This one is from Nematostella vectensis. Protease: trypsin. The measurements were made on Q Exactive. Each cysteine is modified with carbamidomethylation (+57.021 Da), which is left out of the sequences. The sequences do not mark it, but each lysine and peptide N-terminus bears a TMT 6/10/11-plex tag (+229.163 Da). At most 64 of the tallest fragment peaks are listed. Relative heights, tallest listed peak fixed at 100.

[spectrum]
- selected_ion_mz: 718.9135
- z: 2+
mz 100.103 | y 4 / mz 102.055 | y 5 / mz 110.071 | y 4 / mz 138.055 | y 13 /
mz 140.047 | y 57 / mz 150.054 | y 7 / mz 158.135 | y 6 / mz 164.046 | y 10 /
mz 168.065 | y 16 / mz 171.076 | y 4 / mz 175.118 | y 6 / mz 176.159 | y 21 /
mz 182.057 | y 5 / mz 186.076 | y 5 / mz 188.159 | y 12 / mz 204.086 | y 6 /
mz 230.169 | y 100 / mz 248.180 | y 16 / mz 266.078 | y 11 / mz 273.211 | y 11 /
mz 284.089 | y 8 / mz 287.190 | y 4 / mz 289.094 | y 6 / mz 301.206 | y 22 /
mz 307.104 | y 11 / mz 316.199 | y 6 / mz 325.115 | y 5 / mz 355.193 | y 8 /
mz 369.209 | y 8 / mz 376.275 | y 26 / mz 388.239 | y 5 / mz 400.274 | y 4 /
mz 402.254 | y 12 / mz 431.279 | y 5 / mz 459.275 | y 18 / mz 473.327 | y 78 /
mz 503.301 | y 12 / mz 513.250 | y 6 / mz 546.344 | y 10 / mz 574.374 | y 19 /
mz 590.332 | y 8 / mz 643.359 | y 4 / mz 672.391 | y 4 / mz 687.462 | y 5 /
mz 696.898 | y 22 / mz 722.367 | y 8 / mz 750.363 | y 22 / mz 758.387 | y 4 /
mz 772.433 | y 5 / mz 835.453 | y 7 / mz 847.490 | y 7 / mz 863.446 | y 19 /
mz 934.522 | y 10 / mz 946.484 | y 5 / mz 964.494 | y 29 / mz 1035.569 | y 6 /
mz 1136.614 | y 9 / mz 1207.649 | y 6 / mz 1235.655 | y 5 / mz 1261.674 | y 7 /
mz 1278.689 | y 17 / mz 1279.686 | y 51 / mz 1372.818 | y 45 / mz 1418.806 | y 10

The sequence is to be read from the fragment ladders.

The precursor is at m/z 718.9135, its charge is 2+, and its neutral mass is 1435.812 Da.

y fragments, read from the C-terminus, starting with one water and one proton (19.018):
y1 376.275: +357.257 = K(+229.16)
y2 473.327: +97.052 = P
y3 574.374: +101.047 = T
y4 687.462: +113.088 = L/I
y5 847.490: +160.028 = C(+57.02)
y6 934.522: +87.032 = S
y7 1035.569: +101.047 = T
y8 1136.614: +101.045 = T
From the last y ion to the whole peptide (MH+): 300.21 = A with the terminal +229.16

b ions, from the N-terminus, starting at a proton (1.007):
b1 301.206: +300.199 = A with the terminal +229.16
b2 402.254: +101.048 = T
b3 503.301: +101.047 = T
b4 590.332: +87.031 = S
b5 750.363: +160.031 = C(+57.02)
b6 863.446: +113.083 = L/I
b7 964.494: +101.048 = T
From: last b ion; to: whole peptide (MH+ - H2O); difference: 454.32 = tentatively K(+229.16) + P, order unknown

For the matched peptide, ATTSCITPK, the calculated mass is 1435.811 Da. The masses do not tell L from I, so that choice is not read from the ladders.

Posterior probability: 0.99
Assignments: y1 at 376.275; y2 at 473.327; y3 at 574.374; y4 at 687.462; y5 at 847.490; y6 at 934.522; y7 at 1035.569; y8 at 1136.614; b1 at 301.206; b2 at 402.254; b3 at 503.301; b4 at 590.332; b5 at 750.363; b6 at 863.446; b7 at 964.494; b7-H2O at 946.484; a1 at 273.211; a5 at 722.367; a6 at 835.453; whole tag at 230.169